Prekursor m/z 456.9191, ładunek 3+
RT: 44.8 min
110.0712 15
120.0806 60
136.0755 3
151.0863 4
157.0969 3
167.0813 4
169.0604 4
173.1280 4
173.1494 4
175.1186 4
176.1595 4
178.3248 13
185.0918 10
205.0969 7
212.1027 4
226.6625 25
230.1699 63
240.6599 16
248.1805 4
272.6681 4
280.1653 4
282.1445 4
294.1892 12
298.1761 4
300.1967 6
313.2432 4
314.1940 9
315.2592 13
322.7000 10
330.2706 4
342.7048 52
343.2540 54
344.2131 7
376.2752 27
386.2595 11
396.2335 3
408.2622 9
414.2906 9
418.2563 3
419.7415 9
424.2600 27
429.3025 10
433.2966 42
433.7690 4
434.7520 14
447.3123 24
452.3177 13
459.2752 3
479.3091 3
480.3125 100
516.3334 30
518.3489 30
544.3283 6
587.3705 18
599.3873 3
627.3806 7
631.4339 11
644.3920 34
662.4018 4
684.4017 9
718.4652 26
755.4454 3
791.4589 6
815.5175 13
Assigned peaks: 376.2752 [y1] | 433.2966 [y2] | 343.2540 [b1] | 480.3125 [b2] | 240.6599 [b2^2] | 627.3806 [b3] | 314.1940 [b3^2] | 684.4017 [b4] | 342.7048 [b4^2] | 755.4454 [b5] | 516.3334 [y3-98] | 587.3705 [y4-98] | 294.1892 [y4-98^2] | 644.3920 [y5-98] | 322.7000 [y5-98^2] | 791.4589 [y6-98] | 396.2335 [y6-98^2] | 419.7415 [b6-98^2] | 315.2592 [a1] | 452.3177 [a2] | 599.3873 [a3] | 424.2600 [p-98^3] | 205.0969 [int FG] | 110.0712 [immonium H] | 120.0806 [immonium F] | 230.1699 [intact tag]
Top candidate: [+229.1629]-IHFGAT[+79.9663]GK[+229.1629]
P(correct): 0.99
Also possible: -
Mods: a TMT 6/10/11-plex tag on the N-terminus, phosphorylation on T6 and a TMT 6/10/11-plex tag on K8; Calculated monoisotopic mass: 1367.7368 Da; Error: -1.0 ppm; Explained intensity: 68%; Observed mass: 1367.735 Da; Order not shown by the fragments: none

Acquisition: The biological source of the sample is Mus musculus. Experimental condition: strain: C57BL/6J; material: quadriceps muscle; extract: TiO2 phosphopeptide enrichment (acetyl-lysine flow-through); sex: female; mixed groups: young, aged, aged + Corylin, pooled reference. Cleavage enzyme: trypsin. Spectra from Orbitrap Fusion Lumos.